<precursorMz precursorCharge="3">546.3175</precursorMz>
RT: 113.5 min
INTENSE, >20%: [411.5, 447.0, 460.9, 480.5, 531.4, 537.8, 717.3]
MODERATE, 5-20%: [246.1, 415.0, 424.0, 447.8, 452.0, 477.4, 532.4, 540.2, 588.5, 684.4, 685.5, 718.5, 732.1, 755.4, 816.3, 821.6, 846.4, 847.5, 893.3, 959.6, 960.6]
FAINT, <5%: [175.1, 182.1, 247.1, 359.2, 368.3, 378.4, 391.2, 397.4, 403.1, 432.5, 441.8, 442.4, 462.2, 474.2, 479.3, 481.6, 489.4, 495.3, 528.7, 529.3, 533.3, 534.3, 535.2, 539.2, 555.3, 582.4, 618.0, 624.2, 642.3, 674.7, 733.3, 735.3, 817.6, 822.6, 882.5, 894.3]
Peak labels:
ion	m/z
b5^2	411.5
y6	717.3
b6^2	460.9
y5	531.4
b4	684.4
y6 isotope	718.5
b11^2	732.1
y7	816.3
b5	821.6
y5 isotope	532.4
b4 isotope	685.5
y8^2	477.4
b8^2	582.4
b2	442.4
b5 isotope	822.6
b3	555.3
b9^2	618.0
y1	175.1
y4	474.2
First choice: [+229.1629]-LVIEHVWGAIDR
ID confidence: very high
Close rivals: n/a
Mods: a TMT 6/10/11-plex tag on the N-terminus | Chemical formula: C73[13C]4H122N19[15N]O19 | Calculated monoisotopic mass: 1635.9300 Da | Bond coverage: 9 of 11 | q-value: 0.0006 | Source protein: Tryptophanyl-tRNA synthetase (PAPYR_6245, A0ABQ8UFU8) | Protein's organism: Paratrimastix pyriformis | Observed mass: 1635.931 Da

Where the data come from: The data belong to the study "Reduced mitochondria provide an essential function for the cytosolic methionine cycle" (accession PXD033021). Organism of origin: Paratrimastix pyriformis. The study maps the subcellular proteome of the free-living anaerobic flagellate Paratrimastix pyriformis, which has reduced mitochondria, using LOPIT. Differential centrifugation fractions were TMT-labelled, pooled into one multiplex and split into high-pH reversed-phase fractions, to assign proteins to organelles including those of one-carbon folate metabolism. Conditions of this sample: material: cells; tmt channels: differential centrifugation subcellular fractions (LOPIT). The digesting enzyme was trypsin. MS/MS on Orbitrap Fusion, fragmentation by CID. MS2 resolution: low (0.5 m/z tolerance).